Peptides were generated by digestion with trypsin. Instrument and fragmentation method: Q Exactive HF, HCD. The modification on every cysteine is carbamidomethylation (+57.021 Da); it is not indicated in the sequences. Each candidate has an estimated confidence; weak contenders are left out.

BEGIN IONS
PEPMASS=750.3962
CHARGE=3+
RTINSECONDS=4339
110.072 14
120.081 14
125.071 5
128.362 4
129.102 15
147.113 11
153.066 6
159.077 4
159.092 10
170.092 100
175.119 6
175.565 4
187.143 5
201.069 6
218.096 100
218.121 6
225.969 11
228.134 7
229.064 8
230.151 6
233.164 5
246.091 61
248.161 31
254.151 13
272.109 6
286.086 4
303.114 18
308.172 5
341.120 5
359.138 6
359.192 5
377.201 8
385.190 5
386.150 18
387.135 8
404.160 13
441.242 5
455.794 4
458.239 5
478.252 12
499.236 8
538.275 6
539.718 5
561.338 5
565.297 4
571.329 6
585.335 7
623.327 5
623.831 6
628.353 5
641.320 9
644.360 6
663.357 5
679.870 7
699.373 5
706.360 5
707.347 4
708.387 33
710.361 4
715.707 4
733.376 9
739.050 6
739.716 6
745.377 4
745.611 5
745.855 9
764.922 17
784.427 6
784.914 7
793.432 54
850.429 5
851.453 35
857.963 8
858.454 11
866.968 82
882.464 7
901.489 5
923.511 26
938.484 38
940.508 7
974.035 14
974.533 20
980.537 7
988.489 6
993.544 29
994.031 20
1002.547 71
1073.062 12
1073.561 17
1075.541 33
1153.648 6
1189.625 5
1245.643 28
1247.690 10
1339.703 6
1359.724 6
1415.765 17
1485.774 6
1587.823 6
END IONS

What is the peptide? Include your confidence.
{"NMGTLFGLGLGLHSPLYTETK": "99%"}

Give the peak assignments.
110.072 (imm. H) | 120.081 (imm. F) | 129.102 (y_1-H2O) | 147.113 (y_1) | 159.077 (int. GT) | 218.096 (a_2) | 228.134 (int. GLG) | 229.064 (b_2-NH3) | 230.151 (y_2-H2O) | 246.091 (b_2) | 248.161 (y_2) | 286.086 (b_3-NH3) | 303.114 (b_3) | 308.172 (int. GLH) | 359.192 (y_3-H2O) | 377.201 (y_3) | 386.150 (b_4-H2O) | 387.135 (b_4-NH3) | 404.160 (b_4) | 478.252 (y_4) | 499.236 (b_5-H2O) | 538.275 (y_9²⁺) | 623.327 (y_11²⁺) | 623.831 (y_11²⁺ isotope) | 641.320 (y_5) | 679.870 (y_12²⁺) | 699.373 (y_13-H2O²⁺) | 708.387 (y_13²⁺) | 764.922 (y_14²⁺) | 784.427 (y_15-H2O²⁺) | 784.914 (y_15-NH3²⁺) | 793.432 (y_15²⁺) | 851.453 (y_7) | 857.963 (y_16-H2O²⁺) | 858.454 (y_16-NH3²⁺) | 866.968 (y_16²⁺) | 923.511 (y_17²⁺) | 938.484 (y_8) | 974.035 (y_18²⁺) | 974.533 (y_18²⁺ isotope) | 993.544 (y_19-H2O²⁺) | 994.031 (y_19-NH3²⁺) | 1002.547 (y_19²⁺) | 1075.541 (y_9) | 1245.643 (y_11) | 1415.765 (y_13)

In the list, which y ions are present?
y1, y2, y3, y4, y5, y7, y8, y9, y11, y12, y13, y14, y15, y16, y17, y18 and y19.

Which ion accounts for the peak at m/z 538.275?
The peak at m/z 538.275 is the ion y_9²⁺, which here means the last 9 residues (HSPLYTETK), charge 2+.